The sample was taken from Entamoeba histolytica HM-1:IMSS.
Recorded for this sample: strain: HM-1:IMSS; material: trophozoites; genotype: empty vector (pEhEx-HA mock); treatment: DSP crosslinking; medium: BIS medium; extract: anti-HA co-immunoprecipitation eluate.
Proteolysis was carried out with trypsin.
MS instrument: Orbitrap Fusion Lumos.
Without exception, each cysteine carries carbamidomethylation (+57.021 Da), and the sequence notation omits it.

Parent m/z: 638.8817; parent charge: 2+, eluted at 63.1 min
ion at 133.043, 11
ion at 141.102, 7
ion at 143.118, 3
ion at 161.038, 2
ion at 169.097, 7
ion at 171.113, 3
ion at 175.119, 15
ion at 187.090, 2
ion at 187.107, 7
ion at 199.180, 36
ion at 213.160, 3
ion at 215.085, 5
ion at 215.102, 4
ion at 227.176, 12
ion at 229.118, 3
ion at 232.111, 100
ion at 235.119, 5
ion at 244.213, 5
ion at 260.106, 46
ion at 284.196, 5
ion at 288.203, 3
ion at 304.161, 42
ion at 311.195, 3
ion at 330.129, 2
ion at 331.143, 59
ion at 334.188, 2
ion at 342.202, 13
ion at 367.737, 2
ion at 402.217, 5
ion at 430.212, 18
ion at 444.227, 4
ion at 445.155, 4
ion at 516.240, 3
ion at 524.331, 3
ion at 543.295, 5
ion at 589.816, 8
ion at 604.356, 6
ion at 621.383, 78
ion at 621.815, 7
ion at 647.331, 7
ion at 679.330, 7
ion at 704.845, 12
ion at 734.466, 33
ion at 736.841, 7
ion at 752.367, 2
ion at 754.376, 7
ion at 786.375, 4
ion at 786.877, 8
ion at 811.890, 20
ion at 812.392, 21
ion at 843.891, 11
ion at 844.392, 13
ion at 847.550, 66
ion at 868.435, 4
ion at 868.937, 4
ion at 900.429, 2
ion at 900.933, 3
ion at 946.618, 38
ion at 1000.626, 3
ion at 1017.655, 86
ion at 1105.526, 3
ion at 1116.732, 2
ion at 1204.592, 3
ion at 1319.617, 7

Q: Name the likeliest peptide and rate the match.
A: CVAVLLPHVIR
Match probability: 0.99

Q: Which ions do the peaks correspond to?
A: y1 = 175.119, y2 = 288.203, y4 = 524.331, y5 = 621.383, y5(2+) = 311.195, y6 = 734.466, y6(2+) = 367.737, y7 = 847.550, y8 = 946.618, y9 = 1017.655, y10 = 1116.732, b2 = 260.106, b3 = 331.143, b4 = 430.212, b5 = 543.295, y5-NH3 = 604.356, y9-NH3 = 1000.626, a1 = 133.043, a2 = 232.111, a4 = 402.217, int. VA-CO = 143.118, int. VA = 171.113, int. LL-CO = 199.180, int. VL = 213.160, int. LL = 227.176, int. PH = 235.119, int. AVL = 284.196, int. PHV = 334.188

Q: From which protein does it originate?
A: Aldehyde-alcohol dehydrogenase 2 (ADH2, Q24803), residues 747 to 757; the same sequence is also encoded elsewhere (other genes: 2).

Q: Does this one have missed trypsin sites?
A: It has none.